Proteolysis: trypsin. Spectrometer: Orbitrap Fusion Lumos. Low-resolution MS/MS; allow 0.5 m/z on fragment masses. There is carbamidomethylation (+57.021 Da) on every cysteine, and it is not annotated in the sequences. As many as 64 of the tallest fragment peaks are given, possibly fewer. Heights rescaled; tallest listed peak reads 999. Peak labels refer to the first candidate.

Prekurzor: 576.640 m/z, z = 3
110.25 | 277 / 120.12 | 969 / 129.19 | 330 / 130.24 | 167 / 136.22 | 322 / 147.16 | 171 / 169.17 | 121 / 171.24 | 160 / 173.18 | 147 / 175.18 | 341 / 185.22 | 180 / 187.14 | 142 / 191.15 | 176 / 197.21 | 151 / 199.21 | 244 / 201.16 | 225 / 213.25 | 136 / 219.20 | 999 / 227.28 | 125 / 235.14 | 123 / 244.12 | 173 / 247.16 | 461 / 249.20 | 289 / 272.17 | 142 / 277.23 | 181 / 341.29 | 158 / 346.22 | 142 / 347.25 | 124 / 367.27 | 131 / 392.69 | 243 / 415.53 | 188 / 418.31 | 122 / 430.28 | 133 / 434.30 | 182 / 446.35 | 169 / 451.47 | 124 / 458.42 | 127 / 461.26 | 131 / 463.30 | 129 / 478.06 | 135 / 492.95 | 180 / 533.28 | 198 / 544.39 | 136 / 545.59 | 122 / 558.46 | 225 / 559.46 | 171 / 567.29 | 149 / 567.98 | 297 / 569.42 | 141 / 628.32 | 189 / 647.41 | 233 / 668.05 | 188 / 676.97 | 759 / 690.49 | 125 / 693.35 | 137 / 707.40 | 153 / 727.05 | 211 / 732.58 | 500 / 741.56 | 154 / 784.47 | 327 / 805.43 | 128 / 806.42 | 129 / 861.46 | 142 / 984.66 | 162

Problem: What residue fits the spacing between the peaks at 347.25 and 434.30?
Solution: A difference of 87.05 is observed; it matches serine (S), residue mass 87.03.

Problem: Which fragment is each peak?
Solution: y1 175.18; y3 347.25; y4 434.30; y5 533.28; y6 647.41; y7 784.47; y9 984.66; y9²⁺ 492.95; y12²⁺ 628.32; y13²⁺ 676.97; y14²⁺ 741.56; b2 247.16; a2 219.20; H immonium 110.25; F immonium 120.12

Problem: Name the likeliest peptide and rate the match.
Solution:
* FVEPTGLSIHNVSTAR | 0.99